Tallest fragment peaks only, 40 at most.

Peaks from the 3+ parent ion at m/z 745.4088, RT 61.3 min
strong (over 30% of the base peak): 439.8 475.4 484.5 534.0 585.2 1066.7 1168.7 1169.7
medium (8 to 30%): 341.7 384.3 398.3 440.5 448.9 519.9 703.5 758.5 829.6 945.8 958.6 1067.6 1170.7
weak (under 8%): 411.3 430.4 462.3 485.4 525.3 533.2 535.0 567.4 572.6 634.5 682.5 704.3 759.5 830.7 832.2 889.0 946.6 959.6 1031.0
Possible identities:
* [TMT6plex]-EAHDITAVPIEAWNIGLR [near certain]
Modifications: a TMT 6/10/11-plex tag on the N-terminus
Formula: C98[13C]4H161N26[15N]O29
Calculated monoisotopic mass: 2233.2058 Da
Intensity explained: 70%
Bond coverage: 13 of 17
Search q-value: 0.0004
Protein: Aspartokinase (PCAL00307_LOCUS17379, A0A7S4A302)
Taxon: Pelagomonas calceolata
Observed mass: 2233.205 Da
Order taken from the database: E1-A2, P9-I10, G16-R18
Interpreted peaks: b4++ = 341.7, b5++ = 398.3, b2 = 430.4, y4-H2O = 440.5, b6++ = 448.9, b7++ = 484.5, b8++ = 534.0, b3 = 567.4, y10++ = 585.2, y11++ = 634.5, b4 = 682.5, b11++ = 703.5, y6 = 758.5, y6 isotope = 759.5, y7 = 829.6, y7 isotope = 830.7, b13++ = 832.2, b14++ = 889.0, b15++ = 945.8, y8 = 958.6, y8 isotope = 959.6, b8 = 1066.7, b8 isotope = 1067.6, y10 = 1168.7, y10 isotope = 1169.7

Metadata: Species of origin: Pelagomonas calceolata. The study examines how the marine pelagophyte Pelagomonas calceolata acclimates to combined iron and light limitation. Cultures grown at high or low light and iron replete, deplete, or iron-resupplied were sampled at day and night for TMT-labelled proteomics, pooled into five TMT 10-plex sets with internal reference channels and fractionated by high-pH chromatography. Cell pellets lysed, proteins reduced, alkylated, trypsin digested, C18 desalted, TMT10plex labelled with pooled reference channels, five sets fractionated by high-pH C18 and analysed on an LTQ Orbitrap Velos. Conditions of this sample: strain: CCMP1756; material: cells; medium: Aquil synthetic seawater; mixed conditions: iron replete, deplete and resupply at high and low light, day and night, plus pooled reference; fraction: 9. Protein cleavage by trypsin. Spectra from LTQ Orbitrap Velos, fragmentation method CID. The fragment scans are low resolution (about ±0.5 m/z).